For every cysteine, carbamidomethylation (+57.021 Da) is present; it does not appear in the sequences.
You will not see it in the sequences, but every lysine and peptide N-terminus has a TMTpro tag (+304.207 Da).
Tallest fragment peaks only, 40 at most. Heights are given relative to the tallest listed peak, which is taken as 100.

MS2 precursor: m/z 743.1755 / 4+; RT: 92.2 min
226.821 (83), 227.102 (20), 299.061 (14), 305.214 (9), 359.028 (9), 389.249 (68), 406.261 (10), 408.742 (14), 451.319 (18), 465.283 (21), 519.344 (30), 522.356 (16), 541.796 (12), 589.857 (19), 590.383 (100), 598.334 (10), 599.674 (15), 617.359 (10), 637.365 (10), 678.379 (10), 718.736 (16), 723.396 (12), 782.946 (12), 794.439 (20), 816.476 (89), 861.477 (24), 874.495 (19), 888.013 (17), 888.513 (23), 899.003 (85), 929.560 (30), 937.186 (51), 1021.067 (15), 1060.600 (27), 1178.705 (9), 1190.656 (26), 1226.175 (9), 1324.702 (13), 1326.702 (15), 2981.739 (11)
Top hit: TLAPEIMIPLVATDKELDTLR and a sodium ion in place of a proton (+21.982 Da), position not fixed by the fragments - 0.90
Organism: Bdellovibrio bacteriovorus
Marked peaks: 227.10 is internal PE, 305.21 is whole tag, 389.25 is y3, 406.26 is b1, 519.34 is b2, 589.86 is y7++, 590.38 is b3, 599.67 is y13+++, 617.36 is y5, 637.37 is y14+++, 718.74 is y16+++, 816.48 is b5, 899.00 is y13++, 929.56 is b6, 1021.07 is y15++, 1060.60 is b7, 1178.71 is y7, 1190.66 is y18++, 1226.18 is y19++

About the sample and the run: Digested with trypsin. Source instrument: Orbitrap Fusion Lumos.